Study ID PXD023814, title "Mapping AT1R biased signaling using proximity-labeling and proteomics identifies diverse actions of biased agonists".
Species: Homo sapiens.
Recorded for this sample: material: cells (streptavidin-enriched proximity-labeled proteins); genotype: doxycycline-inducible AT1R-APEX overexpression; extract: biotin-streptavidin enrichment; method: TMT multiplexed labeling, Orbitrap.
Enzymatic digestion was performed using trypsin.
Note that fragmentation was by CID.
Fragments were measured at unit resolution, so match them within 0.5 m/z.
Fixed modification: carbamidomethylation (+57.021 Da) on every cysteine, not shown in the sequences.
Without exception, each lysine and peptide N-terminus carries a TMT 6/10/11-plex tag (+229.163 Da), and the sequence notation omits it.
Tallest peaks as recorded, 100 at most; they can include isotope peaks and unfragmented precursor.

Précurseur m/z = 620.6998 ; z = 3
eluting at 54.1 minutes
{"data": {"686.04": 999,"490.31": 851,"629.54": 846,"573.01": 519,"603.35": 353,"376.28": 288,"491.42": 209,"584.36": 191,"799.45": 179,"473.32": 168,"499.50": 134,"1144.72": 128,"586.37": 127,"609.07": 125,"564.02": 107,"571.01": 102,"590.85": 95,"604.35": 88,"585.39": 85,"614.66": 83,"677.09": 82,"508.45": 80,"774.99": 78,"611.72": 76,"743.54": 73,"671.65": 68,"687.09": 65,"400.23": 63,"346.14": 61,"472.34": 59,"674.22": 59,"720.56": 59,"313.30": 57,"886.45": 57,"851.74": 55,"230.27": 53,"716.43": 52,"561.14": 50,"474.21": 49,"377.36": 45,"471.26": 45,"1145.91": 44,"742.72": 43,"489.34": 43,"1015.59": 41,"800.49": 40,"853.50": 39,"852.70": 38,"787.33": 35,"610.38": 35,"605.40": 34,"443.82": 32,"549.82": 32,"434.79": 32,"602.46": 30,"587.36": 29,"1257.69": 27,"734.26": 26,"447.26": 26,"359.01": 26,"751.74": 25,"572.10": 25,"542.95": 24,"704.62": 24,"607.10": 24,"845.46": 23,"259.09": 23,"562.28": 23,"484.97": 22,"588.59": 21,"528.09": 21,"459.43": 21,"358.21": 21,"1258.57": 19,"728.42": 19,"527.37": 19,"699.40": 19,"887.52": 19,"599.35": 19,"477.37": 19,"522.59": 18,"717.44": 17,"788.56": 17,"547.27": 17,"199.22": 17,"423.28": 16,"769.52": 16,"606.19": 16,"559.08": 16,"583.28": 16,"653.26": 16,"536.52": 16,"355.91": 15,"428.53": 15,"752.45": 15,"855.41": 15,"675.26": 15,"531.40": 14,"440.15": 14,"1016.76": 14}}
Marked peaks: y1+ (376.28); y2+ (490.31); y3+ (603.35); y4+ (716.43); y5+ (845.46); b2+ (471.26); b3+ (584.36); b6+ (799.45); b6++ (400.23); b7+ (886.45); b7++ (443.82); b8+ (1015.59); b8++ (508.45); b9+ (1144.72); b9++ (573.01); b10+ (1257.69); b10++ (629.54); b11++ (686.04); y2-NH3+ (473.32); b8-H2O++ (499.50); b9-H2O++ (564.02); b11-H2O++ (677.09); y3-NH3+ or y9-H2O++ (586.37); precursor-H2O+++ (614.66); y1+ isotope (377.36); y2-NH3+ isotope (474.21); y2+ isotope (491.42); y3+ isotope (604.35); y4+ isotope (717.44); b6+ isotope (800.49); b7+ isotope (887.52); b8+ isotope (1016.76); b9+ isotope (1145.91); b10+ isotope (1258.57)
Candidate: QLLSGASEELLNK
How sure: confident, 99%
Formula: C76[13C]8H144N18[15N]2O26
Calculated monoisotopic mass: 1859.0770 Da
Share of listed intensity explained: 72%
Species: Homo sapiens
Measured neutral mass: 1859.078 Da
Termini: one end was not made by the enzyme